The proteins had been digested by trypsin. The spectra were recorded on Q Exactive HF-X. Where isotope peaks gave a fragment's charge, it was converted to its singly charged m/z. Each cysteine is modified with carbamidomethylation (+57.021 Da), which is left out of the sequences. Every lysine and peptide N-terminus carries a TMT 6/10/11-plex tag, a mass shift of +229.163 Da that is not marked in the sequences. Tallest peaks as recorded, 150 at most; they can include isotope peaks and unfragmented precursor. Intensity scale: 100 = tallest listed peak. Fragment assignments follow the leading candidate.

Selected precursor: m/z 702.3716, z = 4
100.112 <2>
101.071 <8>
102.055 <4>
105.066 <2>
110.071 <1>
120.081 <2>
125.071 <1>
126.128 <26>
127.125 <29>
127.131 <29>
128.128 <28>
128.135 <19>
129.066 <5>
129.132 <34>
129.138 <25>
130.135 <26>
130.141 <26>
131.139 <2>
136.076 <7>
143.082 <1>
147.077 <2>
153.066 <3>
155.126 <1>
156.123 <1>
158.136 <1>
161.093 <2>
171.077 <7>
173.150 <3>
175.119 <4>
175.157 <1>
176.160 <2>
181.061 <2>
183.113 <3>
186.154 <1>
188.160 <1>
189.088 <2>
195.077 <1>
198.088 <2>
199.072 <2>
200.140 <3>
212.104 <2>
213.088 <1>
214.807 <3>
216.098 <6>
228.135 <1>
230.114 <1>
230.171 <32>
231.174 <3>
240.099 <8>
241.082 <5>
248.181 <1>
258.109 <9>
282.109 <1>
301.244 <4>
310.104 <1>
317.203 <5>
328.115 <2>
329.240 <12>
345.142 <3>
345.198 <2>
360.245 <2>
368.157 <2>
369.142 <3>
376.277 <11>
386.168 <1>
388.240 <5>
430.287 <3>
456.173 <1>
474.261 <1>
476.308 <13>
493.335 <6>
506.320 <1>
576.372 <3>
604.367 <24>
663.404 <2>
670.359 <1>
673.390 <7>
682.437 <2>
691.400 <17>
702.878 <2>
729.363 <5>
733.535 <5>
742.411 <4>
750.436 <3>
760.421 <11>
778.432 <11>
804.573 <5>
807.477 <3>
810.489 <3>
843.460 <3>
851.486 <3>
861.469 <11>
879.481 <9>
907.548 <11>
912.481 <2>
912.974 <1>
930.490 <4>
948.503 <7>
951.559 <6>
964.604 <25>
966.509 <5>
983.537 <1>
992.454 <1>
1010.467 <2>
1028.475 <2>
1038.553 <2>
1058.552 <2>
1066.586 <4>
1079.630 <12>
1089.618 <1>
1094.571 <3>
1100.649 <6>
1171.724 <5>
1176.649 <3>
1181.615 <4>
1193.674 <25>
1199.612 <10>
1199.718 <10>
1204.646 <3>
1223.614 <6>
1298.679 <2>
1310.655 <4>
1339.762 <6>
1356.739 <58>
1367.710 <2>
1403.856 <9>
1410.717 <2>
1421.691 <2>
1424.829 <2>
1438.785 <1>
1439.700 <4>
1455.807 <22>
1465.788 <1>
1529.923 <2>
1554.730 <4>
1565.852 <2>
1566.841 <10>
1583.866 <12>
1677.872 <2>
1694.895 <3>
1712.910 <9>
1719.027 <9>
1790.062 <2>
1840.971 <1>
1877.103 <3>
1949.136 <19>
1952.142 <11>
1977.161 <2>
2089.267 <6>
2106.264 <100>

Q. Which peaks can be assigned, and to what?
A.
imm(Q) 101.071
imm(E) 102.055
imm(F) 120.081
reporter ion 126.128
reporter ion 127.125
reporter ion 127.131
reporter ion 128.128
reporter ion 128.135
reporter ion 129.132
reporter ion 129.138
reporter ion 130.135
reporter ion 130.141
reporter ion 131.139
imm(Y) 136.076
int. ST-28 161.093
int. ST-18 171.077
int. ST 189.088
int. QS-18 198.088
int. QV-28 200.140
int. QS 216.098
int. QV 228.135
int. QE-28 230.114
tag ion 230.171
tag ion M+1 231.174
int. QE-18 240.099
int. QE 258.109
a1 301.244
b1 329.240
int. SQE 345.142
int. QEQ-18 368.157
y1 376.277
int. QEQ 386.168
b2 476.308
a3 576.372
b3 604.367
a4 663.404
y7-17^2 670.359
b4-18 673.390
b4 691.400
y2 733.535
a5 750.436
b5-18 760.421
b5 778.432
y3 804.573
a6 851.486
b6-18 861.469
b6 879.481
y11-17^2 912.481
b7-18 948.503
y4 964.604
b7 966.509
y14^2 1058.552
y5 1079.630
b8 1094.571
y6-17 1176.649
y6 1193.674
b9 1223.614
y7 1356.739
y8-17 1438.785
y8 1455.807
y9-18 1565.852
y9-17 1566.841
y9 1583.866
y10-18 1694.895
y10 1712.910
y11 1840.971

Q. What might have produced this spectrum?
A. VFQSSTSQEQVYNDCAKK, confident, 99%

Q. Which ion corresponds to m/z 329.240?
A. Peak at m/z 329.240, assigned b1: the first residue (V), charge 1+.